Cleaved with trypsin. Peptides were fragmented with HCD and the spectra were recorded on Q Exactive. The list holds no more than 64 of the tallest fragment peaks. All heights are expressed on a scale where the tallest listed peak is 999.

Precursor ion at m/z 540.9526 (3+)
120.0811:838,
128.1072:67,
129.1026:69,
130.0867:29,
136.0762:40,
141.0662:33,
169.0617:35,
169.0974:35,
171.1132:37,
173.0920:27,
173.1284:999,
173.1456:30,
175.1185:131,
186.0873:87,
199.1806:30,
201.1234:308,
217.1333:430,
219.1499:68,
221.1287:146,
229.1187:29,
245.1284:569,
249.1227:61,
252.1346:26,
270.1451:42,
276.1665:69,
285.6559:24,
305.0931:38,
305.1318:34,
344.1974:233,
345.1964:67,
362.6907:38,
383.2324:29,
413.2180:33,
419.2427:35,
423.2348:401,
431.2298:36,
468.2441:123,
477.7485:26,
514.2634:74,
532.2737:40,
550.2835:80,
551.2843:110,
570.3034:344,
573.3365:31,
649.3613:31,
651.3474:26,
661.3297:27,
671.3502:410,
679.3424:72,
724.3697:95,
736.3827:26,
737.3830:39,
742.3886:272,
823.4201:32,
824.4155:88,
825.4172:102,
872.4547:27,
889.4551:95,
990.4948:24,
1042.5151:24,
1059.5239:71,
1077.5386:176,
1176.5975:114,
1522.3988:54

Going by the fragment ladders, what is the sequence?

Converting the precursor at m/z 540.9526 (3+) to neutral mass gives 1619.836 Da.

We read the y series from the C-terminus, starting from water plus a proton (19.018):
y1 175.1185: +156.1007 = R
y2 276.1665: +101.0480 = T
y3 423.2348: +147.0683 = F
y4 570.3034: +147.0686 = F
y5 671.3502: +101.0468 = T
y6 742.3886: +71.0384 = A
y7 889.4551: +147.0665 = F
y8 990.4948: +101.0397 = T
y9 1077.5386: +87.0438 = S
y10 1176.5975: +99.0589 = V
From the final y ion to the full peptide (MH+): 444.25 = an unresolved gap

The steps fix <gap 444.25>VSTFATFFTR, where a mass stands for residues that they leave open.

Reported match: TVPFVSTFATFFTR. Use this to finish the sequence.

444.25 Da is TVPF, whose residues add up to 444.237.
Peptide mass: 1619.835 Da (calculated).

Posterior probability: 99%
Explained peaks: 175.1185 [y_1] | 276.1665 [y_2] | 423.2348 [y_3] | 570.3034 [y_4] | 285.6559 [y_4(2+)] | 671.3502 [y_5] | 742.3886 [y_6] | 889.4551 [y_7] | 990.4948 [y_8] | 1077.5386 [y_9] | 1176.5975 [y_10] | 201.1234 [b_2] | 362.6907 [y_6-H2O(2+)] | 1059.5239 [y_9-H2O] | 173.1284 [a_2] | 173.0920 [internal-AT] | 217.1333 [internal-PF-CO] | 221.1287 [internal-TF-CO] | 245.1284 [internal-PF] | 249.1227 [internal-TF] | 344.1974 [internal-VPF] | 431.2298 [internal-PFVS] | 532.2737 [internal-PFVST] | 679.3424 [internal-PFVSTF] | 120.0811 [imm(F)]
Further peaks fit a co-eluting peptide: ANPTALLLSSVMMLR/3 at m/z 539.63, with 186.0873 [b_2] | 419.2427 [y_3] | 550.2835 [y_4] | 736.3827 [y_6] | 823.4201 [y_7]